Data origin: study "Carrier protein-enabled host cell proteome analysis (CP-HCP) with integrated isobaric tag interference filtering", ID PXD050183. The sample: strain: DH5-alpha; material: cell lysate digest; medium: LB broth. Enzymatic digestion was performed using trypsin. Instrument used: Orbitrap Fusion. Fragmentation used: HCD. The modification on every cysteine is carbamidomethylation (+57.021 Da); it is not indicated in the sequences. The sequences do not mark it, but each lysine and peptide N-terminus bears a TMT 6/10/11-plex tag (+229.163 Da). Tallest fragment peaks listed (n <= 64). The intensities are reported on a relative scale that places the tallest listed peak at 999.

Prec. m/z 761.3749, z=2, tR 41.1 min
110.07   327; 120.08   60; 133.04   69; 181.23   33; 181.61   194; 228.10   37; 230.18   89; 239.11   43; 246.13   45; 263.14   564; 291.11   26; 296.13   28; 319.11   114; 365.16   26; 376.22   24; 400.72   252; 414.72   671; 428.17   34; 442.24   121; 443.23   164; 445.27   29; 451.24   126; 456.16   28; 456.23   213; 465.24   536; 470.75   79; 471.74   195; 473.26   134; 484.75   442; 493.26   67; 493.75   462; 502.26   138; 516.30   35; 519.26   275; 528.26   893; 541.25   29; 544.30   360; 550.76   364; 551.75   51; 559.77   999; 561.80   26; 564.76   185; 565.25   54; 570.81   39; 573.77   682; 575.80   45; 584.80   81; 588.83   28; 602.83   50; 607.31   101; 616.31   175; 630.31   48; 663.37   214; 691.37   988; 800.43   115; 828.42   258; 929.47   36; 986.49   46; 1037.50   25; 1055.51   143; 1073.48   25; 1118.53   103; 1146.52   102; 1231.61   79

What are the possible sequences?
GGEAFHTGCIPF (confidence 0.99)

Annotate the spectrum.
110.07 [Imm-H], 120.08 [Imm-F], 133.04 [Imm-C(cam)], 239.11 [internal HT], 263.14 [y2], 296.13 [internal HTG], 319.11 [internal TGC], 376.22 [y3], 414.72 [b6^2], 445.27 [a3], 456.16 [internal HTGC], 456.23 [b7-H2O^2], 465.24 [b7^2], 473.26 [b3], 484.75 [b8-H2O^2], 493.75 [b8^2], 516.30 [a4], 544.30 [b4], 564.76 [b9-H2O^2], 573.77 [b9^2], 630.31 [b10^2], 663.37 [a5], 691.37 [b5], 800.43 [a6], 828.42 [b6], 929.47 [b7], 986.49 [b8], 1118.53 [a9], 1146.52 [b9]

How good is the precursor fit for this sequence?
Computed m/z 761.3715, giving +4.4 ppm error.

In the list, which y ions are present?
y2 and y3.

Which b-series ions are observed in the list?
b3, b4, b5, b6, b7, b8, b9 and b10.